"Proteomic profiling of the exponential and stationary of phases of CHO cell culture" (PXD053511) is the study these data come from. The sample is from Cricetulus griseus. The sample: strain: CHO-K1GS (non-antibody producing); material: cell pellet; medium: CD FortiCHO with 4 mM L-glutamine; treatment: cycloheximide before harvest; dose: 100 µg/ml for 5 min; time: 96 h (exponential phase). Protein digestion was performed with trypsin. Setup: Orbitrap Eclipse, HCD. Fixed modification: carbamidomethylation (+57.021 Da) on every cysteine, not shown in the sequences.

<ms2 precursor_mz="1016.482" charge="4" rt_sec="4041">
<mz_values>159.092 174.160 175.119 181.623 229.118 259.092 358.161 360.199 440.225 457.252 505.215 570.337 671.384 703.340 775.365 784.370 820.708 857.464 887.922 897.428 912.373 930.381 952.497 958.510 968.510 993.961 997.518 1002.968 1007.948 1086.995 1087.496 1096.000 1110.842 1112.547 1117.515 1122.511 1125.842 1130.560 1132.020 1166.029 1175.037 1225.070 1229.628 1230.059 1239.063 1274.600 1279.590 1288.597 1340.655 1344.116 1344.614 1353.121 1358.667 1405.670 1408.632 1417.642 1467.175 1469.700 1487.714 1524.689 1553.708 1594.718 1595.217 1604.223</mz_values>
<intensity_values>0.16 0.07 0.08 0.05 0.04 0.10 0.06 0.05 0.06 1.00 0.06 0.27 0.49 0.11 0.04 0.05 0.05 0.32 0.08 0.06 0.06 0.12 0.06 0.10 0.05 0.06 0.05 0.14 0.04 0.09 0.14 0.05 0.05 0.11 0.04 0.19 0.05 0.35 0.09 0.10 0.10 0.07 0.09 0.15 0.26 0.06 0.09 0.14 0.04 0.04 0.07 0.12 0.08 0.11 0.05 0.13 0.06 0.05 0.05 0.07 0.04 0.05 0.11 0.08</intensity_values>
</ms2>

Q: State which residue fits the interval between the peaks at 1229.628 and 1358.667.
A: The gap amounts to 129.039; the matching residue is glutamate (E) at residue mass 129.043.

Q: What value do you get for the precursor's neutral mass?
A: 4061.899 Da; that is (m/z − 1.00728) times 4.

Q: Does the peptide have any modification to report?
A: No modifications to list.

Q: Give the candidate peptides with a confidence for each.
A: EPEESSRDPLPSSRPQPDGEASQVEEVDGTWTLPGGAR [very high]

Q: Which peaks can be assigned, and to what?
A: 159.092: Imm-W; 175.119: y1; 229.118: int(VE); 259.092: int(EE); 358.161: int(VEE); 360.199: y4; 440.225: y5-17; 457.252: y5; 505.215: b9-18^2; 570.337: y6; 671.384: y7; 775.365: b14-18^2; 784.370: b14^2; 857.464: y8; 887.922: b16-18^2; 912.373: b8-18; 930.381: b8; 958.510: y9; 993.961: b18-18^2; 997.518: y10-18; 1002.968: b18^2; 1086.995: b20-18^2; 1087.496: y21^2; 1096.000: b20^2; 1112.547: y11-18; 1122.511: b10-18; 1130.560: y11; 1166.029: b22-18^2; 1175.037: b22^2; 1229.628: y12; 1230.059: b23-18^2; 1239.063: b23^2; 1288.597: b24^2; 1340.655: y13-18; 1344.116: b25-18^2; 1344.614: b25-17^2; 1353.121: b25^2; 1358.667: y13; 1408.632: b26-18^2; 1417.642: b26^2; 1467.175: b27^2; 1469.700: y14-18; 1487.714: y14; 1524.689: b28^2; 1594.718: b30-18^2; 1595.217: b30-17^2

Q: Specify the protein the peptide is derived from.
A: 182 kDa tankyrase-1-binding protein (Tnks1bp1, A0A9J7JM77), residues 1466 to 1503 (not unique: other genes encoding it, 1).

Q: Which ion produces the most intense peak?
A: The peak at m/z 457.252 belongs to y5, i.e. the last 5 residues (PGGAR), charge 1+.

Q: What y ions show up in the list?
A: y1, y4, y5, y6, y7, y8, y9, y11, y12, y13, y14 and y21.